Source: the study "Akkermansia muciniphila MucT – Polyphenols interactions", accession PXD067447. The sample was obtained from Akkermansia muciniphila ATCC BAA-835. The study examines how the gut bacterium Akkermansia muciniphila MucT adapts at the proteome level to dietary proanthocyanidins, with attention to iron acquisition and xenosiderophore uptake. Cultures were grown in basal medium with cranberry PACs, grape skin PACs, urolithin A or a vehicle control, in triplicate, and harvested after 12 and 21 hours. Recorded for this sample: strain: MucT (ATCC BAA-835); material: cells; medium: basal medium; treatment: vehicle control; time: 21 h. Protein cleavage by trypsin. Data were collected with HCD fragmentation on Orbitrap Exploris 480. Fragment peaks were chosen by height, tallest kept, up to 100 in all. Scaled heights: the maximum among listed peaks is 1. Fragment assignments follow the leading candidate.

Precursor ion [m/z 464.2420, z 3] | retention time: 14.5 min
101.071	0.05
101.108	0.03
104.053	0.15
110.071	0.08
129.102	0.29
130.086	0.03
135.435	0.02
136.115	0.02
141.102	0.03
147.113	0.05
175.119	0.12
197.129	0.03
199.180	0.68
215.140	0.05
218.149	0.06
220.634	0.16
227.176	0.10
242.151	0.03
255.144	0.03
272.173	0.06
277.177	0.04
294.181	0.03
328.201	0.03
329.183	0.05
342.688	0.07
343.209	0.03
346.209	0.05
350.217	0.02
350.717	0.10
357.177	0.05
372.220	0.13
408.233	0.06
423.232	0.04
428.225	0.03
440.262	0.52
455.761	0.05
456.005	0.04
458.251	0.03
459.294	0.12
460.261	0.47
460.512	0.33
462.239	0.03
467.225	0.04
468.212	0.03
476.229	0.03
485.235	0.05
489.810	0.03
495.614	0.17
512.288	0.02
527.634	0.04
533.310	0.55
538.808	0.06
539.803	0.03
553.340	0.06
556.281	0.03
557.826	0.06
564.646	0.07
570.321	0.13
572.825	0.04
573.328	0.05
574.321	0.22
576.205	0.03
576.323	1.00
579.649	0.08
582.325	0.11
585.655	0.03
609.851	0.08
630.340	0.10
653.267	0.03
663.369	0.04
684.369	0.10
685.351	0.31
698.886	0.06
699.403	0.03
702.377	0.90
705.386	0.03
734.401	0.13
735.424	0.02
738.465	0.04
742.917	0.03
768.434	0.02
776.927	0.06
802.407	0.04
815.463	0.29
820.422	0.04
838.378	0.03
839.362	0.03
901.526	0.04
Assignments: {"y_1 +R": 175.119, "y_2 +P": 272.173, "y_3 +A": 343.209, "y_4 +P": 440.262, "y_4(2+)": 220.634, "y_5 +L": 553.340, "y_5(2+)": 277.177, "y_7 +GK": 738.465, "y_8 +Y": 901.526, "y_10(2+) +DK": 572.825, "y_11(2+) +D": 630.340, "b_5": 653.267, "b_7 +GK": 838.378, "b_8(2+) +L": 476.229, "y_2-NH3": 255.144, "y_4-NH3": 423.232, "b_8-H2O(2+)": 467.225, "imm(K)": 101.108, "imm(M)": 104.053, "y_10(2+)+i": 573.328}
Top candidate: MDDKYGKLPAPR 0.99
Mods: none
Chemical formula: C61H99N17O18S
Precursor error: -2.4 ppm
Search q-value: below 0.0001
Organism: Akkermansia muciniphila
Order not shown by the fragments: D3-K4, G6-K7
Another precursor seems to contribute: IIQDLQAK, 2+, precursor 464.78. Ions: y_1 147.113, y_2 218.149, b_2 227.176, y_3 346.209, y_4 459.294, y_5 574.321, y_6 702.377, y_7 815.463